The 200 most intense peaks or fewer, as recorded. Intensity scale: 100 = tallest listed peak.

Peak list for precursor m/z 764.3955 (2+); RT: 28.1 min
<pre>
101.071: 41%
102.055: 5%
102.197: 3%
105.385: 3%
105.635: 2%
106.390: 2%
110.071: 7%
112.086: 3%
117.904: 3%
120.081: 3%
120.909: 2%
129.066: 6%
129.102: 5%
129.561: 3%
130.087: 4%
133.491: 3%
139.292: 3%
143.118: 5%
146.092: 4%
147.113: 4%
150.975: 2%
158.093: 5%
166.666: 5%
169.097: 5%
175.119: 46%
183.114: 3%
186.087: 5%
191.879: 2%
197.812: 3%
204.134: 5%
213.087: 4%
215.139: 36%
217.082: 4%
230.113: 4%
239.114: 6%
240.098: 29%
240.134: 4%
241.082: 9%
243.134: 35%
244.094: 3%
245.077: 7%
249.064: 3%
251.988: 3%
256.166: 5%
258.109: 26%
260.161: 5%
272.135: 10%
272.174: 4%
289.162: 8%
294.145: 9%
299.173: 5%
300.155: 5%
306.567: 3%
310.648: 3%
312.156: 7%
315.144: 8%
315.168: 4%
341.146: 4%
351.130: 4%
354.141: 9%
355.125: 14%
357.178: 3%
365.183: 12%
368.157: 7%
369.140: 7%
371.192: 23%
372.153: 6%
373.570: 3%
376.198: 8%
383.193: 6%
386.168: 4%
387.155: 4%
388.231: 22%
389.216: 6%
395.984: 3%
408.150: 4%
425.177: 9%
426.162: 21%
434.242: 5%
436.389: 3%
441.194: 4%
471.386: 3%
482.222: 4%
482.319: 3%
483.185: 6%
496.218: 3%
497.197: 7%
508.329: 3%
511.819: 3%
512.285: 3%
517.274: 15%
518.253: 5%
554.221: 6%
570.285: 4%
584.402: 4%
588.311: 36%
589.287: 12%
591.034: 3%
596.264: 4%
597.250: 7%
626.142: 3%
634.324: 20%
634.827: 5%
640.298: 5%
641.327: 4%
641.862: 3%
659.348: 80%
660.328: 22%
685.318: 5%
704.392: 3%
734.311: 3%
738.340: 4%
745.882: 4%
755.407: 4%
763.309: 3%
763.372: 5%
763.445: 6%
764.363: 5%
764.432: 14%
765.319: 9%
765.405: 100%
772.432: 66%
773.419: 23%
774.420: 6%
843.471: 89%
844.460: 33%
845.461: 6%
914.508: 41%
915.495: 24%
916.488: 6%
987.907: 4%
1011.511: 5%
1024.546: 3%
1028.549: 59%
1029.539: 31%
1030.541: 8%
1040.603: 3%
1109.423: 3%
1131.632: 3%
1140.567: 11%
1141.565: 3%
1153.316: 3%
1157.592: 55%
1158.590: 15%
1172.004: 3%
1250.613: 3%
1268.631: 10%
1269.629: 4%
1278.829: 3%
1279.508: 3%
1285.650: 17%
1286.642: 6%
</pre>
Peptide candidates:
#1 LEQQ(deam)NAALAAEVNR - low, 60%
#2 LEQQN(deam)AALAAEVNR - low, 40%
These differ only in where the modification sits.
Protein match: Desmin (DES, P17661)
Residues: 129-142
Observed mass: 1526.776 Da
Annotated peaks under the best match:
| m/z | ion |
|---|---|
| 843.471 | y8 |
| 659.348 | y6 |
| 772.432 | y7 |
| 1028.549 | y10 |
| 1157.592 | y11 |
| 175.119 | y1 |
| 914.508 | y9 |
| 101.071 | imm(Q) |
| 215.139 | a2 |
| 588.311 | y5 |
| 243.134 | b2 |
| 240.098 | internal EQ-18 |
| 258.109 | internal EQ |
| 371.192 | b3 |
| 388.231 | y3 |
| 634.324 | y12-18^2 |
| 1285.650 | y12 |
| 1158.590 | y11 isotope |
| 517.274 | y4 |
| 272.135 | y2-17 |
| 1268.631 | y12-17 |
| 289.162 | y2 |
| 597.250 | b5-17 |
| 372.153 | internal QQ(deam)N |
| 186.087 | internal NA |
| 1011.511 | b10 |
| 300.155 | internal AEV |
| 685.318 | b6 |
| 634.827 | y12-18^2 isotope |
| 256.166 | internal AAL |
| 102.055 | imm(E) |
| 158.093 | y1-17 |
| 482.222 | b4-18 |
| 1269.629 | y12-17 isotope |
| 386.168 | internal Q(deam)NAA |
| 230.113 | internal EQ-28 |
| 738.340 | b7-18 |
| 755.407 | y7-17 |
| 596.264 | b5-18 |
| 244.094 | internal Q(deam)N |
| 112.086 | imm(R-17) |

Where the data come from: Sample from Homo sapiens. Sample conditions: clinical group: histologically normal; time: adult; material: esophagus; extract: basic reversed-phase peptide fractionation; method: basic reversed-phase fractionation, LTQ Orbitrap Velos; fraction: 11. Tandem mass spectra were obtained by HCD.